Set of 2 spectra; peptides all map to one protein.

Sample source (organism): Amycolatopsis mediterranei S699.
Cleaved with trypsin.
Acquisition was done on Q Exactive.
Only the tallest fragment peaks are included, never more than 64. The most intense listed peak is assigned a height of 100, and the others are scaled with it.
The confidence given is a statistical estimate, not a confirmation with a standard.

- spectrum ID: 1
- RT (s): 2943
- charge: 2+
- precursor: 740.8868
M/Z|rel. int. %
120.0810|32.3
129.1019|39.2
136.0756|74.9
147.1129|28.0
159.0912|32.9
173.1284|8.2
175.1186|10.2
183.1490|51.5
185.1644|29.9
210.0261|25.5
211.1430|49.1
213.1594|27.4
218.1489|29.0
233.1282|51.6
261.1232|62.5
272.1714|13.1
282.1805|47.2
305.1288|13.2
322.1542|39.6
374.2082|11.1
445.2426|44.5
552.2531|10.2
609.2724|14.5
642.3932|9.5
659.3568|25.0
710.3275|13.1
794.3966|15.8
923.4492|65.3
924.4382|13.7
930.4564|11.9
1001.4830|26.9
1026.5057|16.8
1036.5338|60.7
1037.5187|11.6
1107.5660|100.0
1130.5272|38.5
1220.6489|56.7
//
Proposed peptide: YPIAIEENYAVAK
Confidence: 99%
Fragment matches: 1107.5660 -> y10 | 136.0756 -> immonium Y | 923.4492 -> y8 | 261.1232 -> b2 | 1036.5338 -> y9 | 1220.6489 -> y11 | 233.1282 -> a2 | 183.1490 -> int. PI-CO | 211.1430 -> int. PI | 282.1805 -> int. PIA | 445.2426 -> b4 | 129.1019 -> y1-H2O | 218.1489 -> y2 | 147.1129 -> y1 | 659.3568 -> y12(2+) | 794.3966 -> y7 | 930.4564 -> b8 | 374.2082 -> b3

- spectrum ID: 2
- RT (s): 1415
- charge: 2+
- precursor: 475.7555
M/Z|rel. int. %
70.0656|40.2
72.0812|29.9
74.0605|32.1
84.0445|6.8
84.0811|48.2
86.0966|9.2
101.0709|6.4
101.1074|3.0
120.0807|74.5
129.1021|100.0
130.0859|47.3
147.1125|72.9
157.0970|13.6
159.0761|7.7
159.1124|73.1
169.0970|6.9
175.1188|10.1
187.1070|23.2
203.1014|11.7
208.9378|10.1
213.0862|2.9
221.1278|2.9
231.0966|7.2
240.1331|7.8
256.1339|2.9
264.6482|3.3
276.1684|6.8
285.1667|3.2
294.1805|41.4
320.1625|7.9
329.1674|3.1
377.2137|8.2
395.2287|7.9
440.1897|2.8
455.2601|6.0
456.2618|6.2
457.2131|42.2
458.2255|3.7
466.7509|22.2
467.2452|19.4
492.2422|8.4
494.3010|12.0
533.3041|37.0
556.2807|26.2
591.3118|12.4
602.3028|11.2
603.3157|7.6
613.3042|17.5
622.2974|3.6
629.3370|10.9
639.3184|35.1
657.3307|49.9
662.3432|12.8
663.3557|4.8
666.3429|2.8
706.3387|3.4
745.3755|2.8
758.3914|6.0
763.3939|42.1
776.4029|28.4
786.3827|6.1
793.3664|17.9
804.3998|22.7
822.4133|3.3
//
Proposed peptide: QRGDVTFK
Confidence: 98%
Fragment matches: 129.1021 -> y1-H2O | 120.0807 -> immonium F | 147.1125 -> y1 | 657.3307 -> b6 | 84.0811 -> immonium K-NH3 | 130.0859 -> y1-NH3 | 457.2131 -> b4 | 294.1805 -> y2 | 639.3184 -> b6-H2O | 74.0605 -> immonium T | 72.0812 -> immonium V | 776.4029 -> a7 | 556.2807 -> b5 | 804.3998 -> b7 | 466.7509 -> p-H2O(2+) | 467.2452 -> p-NH3(2+) | 591.3118 -> y5-H2O | 494.3010 -> y4 | 629.3370 -> a6 | 377.2137 -> y3-H2O | 320.1625 -> b6-H2O(2+) | 395.2287 -> y3 | 84.0445 -> immonium Q-NH3 | 276.1684 -> y2-H2O | 101.0709 -> a1 | 786.3827 -> b7-H2O | 285.1667 -> b2 | 329.1674 -> b6(2+) | 101.1074 -> immonium K | 666.3429 -> y6 | 440.1897 -> b4-NH3

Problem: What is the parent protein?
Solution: Lipase (RAM_01600, A0A9R0NQM0).

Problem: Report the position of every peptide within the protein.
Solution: YPIAIEENYAVAK (128-140), QRGDVTFK (177-184).

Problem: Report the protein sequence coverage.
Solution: They cover 21 of 320 residues (7%).